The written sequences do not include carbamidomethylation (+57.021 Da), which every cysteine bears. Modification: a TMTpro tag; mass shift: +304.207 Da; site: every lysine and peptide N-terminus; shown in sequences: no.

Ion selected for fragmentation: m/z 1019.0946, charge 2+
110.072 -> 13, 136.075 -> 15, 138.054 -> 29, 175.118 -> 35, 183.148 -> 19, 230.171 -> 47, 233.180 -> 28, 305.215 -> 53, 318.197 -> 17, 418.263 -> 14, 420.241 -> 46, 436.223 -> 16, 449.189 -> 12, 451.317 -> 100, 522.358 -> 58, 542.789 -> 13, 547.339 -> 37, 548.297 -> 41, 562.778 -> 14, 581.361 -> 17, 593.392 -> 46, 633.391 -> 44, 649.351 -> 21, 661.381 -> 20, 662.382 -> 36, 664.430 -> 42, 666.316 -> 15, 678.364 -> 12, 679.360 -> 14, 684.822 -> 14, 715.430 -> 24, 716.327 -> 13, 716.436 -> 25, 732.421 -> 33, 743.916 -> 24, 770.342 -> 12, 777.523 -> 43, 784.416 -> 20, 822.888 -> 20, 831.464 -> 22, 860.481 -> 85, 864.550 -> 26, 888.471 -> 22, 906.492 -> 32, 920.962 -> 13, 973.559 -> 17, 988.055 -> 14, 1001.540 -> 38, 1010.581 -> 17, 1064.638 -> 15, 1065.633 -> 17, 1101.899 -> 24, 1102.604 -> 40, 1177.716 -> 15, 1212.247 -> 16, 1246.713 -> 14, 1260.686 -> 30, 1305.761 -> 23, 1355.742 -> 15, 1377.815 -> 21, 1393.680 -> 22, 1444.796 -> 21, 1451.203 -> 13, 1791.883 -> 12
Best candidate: DQIAQLEASLAAAK
Estimated confidence: very high, 99%
Mass error: -0.8 ppm | Matched intensity: 50% | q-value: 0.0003 | Source protein: Lamin-B1 (LMNB1, P20700) | Residues: 168-181 | Species: Homo sapiens | Precursor neutral mass: 2036.175 Da | Order taken from the database: none
Fragment ions:
110.072 -> 13 unassigned, 136.075 -> 15 unassigned, 138.054 -> 29 unassigned, 175.118 -> 35 unassigned, 183.148 -> 19 unassigned, 230.171 -> 47 unassigned, 233.180 -> 28 unassigned, 305.215 -> 53 whole tag, 318.197 -> 17 unassigned, 418.263 -> 14 unassigned, 420.241 -> 46 b1+, 436.223 -> 16 unassigned, 449.189 -> 12 unassigned, 451.317 -> 100 y1+, 522.358 -> 58 y2+, 542.789 -> 13 unassigned, 547.339 -> 37 unassigned, 548.297 -> 41 b2+, 562.778 -> 14 unassigned, 581.361 -> 17 unassigned, 593.392 -> 46 y3+, 633.391 -> 44 a3+, 649.351 -> 21 unassigned, 661.381 -> 20 b3+, 662.382 -> 36 unassigned, 664.430 -> 42 y4+, 666.316 -> 15 unassigned, 678.364 -> 12 unassigned, 679.360 -> 14 unassigned, 684.822 -> 14 unassigned, 715.430 -> 24 unassigned, 716.327 -> 13 unassigned, 716.436 -> 25 unassigned, 732.421 -> 33 b4+, 743.916 -> 24 unassigned, 770.342 -> 12 unassigned, 777.523 -> 43 y5+, 784.416 -> 20 unassigned, 822.888 -> 20 unassigned, 831.464 -> 22 unassigned, 860.481 -> 85 b5+, 864.550 -> 26 y6+, 888.471 -> 22 unassigned, 906.492 -> 32 unassigned, 920.962 -> 13 unassigned, 973.559 -> 17 b6+, 988.055 -> 14 unassigned, 1001.540 -> 38 unassigned, 1010.581 -> 17 parent-NH3++, 1064.638 -> 15 y8+, 1065.633 -> 17 y8+ iso1, 1101.899 -> 24 unassigned, 1102.604 -> 40 b7+, 1177.716 -> 15 y9+, 1212.247 -> 16 unassigned, 1246.713 -> 14 unassigned, 1260.686 -> 30 b9+, 1305.761 -> 23 y10+, 1355.742 -> 15 b10-H2O+, 1377.815 -> 21 unassigned, 1393.680 -> 22 unassigned, 1444.796 -> 21 b11+, 1451.203 -> 13 unassigned, 1791.883 -> 12 unassigned

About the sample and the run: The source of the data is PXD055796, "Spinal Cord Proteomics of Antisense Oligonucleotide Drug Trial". Species of origin: Homo sapiens. Digestion: trypsin. The measurements used Orbitrap Astral as the mass spectrometer and HCD for fragmentation.